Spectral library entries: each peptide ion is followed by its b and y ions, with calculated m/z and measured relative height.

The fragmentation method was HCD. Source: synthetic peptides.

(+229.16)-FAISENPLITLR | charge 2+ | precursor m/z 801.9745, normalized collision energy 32
(175.119;72) <y1>,
(288.203;10) <y2>,
(377.239;95) <b1>,
(389.251;22) <y3>,
(448.276;100) <b2>,
(502.335;9) <y4>,
(561.360;74) <b3>,
(615.419;2) <y5>,
(648.392;22) <b4>,
(712.472;31) <y6>,
(777.434;39) <b5>,
(826.515;38) <y7>,
(891.477;75) <b6>,
(955.557;12) <y8>,
(988.530;3) <b7>,
(1042.589;59) <y9>,
(1101.614;22) <b8>,
(1155.673;34) <y10>,
(1214.698;15) <b9>,
(1226.710;53) <y11>,
(1315.746;5) <b10>,
(1428.830;6) <b11>

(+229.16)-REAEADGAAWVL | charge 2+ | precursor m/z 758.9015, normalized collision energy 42
(132.102;4) <y1>,
(231.170;14) <y2>,
(386.271;11) <b1>,
(451.232;83) <b6^2>,
(479.743;78) <b7^2>,
(515.262;100) <b8^2>,
(550.780;50) <b9^2>,
(586.351;3) <b3>,
(643.820;6) <b10^2>,
(715.394;13) <b4>,
(786.431;4) <b5>,
(901.458;57) <b6>,
(958.479;17) <b7>,
(1029.516;29) <b8>,
(1100.553;40) <b9>,
(1286.633;3) <b10>

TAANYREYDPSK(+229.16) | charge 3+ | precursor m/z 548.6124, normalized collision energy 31
(173.092;38) <b2>,
(244.129;7) <b3>,
(280.684;40) <y3^2>,
(338.197;2) <y4^2>,
(376.276;18) <y1>,
(403.693;1) <b7^2>,
(463.308;27) <y2>,
(542.738;2) <b9^2>,
(560.361;72) <y3>,
(562.301;4) <y7^2>,
(643.833;13) <y8^2>,
(675.387;6) <y4>,
(700.854;29) <y9^2>,
(736.373;100) <y10^2>,
(771.891;15) <y11^2>,
(806.379;3) <b7>,
(969.442;3) <b8>,
(1084.469;22) <b9>

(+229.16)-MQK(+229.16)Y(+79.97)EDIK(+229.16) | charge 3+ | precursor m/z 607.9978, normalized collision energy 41
(361.211;38) <b1>,
(376.276;60) <y1>,
(423.767;12) <b3^2>,
(489.269;21) <b2>,
(489.360;100) <y2>,
(545.282;3) <b4^2>,
(604.387;19) <y3>,
(609.803;9) <b5^2>,
(667.317;46) <b6^2>,
(723.859;5) <b7^2>,
(733.429;10) <y4>,
(976.459;5) <y5>,
(1333.626;2) <b6>

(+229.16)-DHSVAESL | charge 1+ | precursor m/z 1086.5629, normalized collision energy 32
(345.197;74) <b1>,
(482.256;76) <b2>,
(569.288;100) <b3>,
(668.357;98) <b4>,
(739.394;88) <b5>,
(742.373;15) <y7>,
(868.436;75) <b6>,
(955.468;37) <b7>

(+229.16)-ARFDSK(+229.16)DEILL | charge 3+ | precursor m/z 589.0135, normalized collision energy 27
(132.102;15) <y1>,
(245.186;26) <y2>,
(360.206;100) <b4^2>,
(639.864;29) <b7^2>,
(704.385;21) <b8^2>,
(760.927;50) <b9^2>,
(817.469;21) <b10^2>,
(1046.630;35) <y7>

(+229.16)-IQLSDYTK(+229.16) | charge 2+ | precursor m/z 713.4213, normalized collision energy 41
(343.254;87) <b1>,
(376.276;51) <y1>,
(471.313;100) <b2>,
(477.323;34) <y2>,
(584.397;22) <b3>,
(640.387;53) <y3>,
(671.429;11) <b4>,
(755.414;13) <y4>,
(786.456;57) <b5>,
(842.446;24) <y5>,
(949.519;9) <b6>,
(955.530;12) <y6>,
(1050.567;3) <b7>,
(1083.588;8) <y7>